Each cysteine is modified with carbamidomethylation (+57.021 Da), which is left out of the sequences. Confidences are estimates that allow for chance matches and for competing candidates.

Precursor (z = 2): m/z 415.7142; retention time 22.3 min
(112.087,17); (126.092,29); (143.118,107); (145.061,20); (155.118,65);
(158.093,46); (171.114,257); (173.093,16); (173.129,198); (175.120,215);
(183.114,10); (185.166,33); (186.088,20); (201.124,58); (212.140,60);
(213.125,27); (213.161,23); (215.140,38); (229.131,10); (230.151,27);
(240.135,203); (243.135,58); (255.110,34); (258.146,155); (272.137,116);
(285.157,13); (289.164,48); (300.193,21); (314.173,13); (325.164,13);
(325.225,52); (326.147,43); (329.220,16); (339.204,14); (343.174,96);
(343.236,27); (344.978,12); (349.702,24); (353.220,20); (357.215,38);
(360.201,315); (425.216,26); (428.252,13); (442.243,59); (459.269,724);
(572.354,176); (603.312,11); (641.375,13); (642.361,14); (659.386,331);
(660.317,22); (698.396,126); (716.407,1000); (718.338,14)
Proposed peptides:
  AVDICPR: favoured
Peak identities:
ion	m/z
imm. R-NH3	112.087
a2	143.118
y1-NH3	158.093
b2	171.114
y1	175.120
a3	258.146
y5	660.317

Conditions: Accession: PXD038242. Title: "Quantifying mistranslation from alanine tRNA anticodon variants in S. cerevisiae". Organism(s): Saccharomyces cerevisiae. Bead-beating lysis, reduction/alkylation, LysC digestion (or Sulfo-NHS acetylation plus trypsin for Lys variants), C18 stage-tip desalting; C18 nanoLC 95-min gradient, Orbitrap Eclipse data-dependent HCD MS/MS. Enzyme used for proteolysis: trypsin. Acquired on Orbitrap Eclipse with HCD.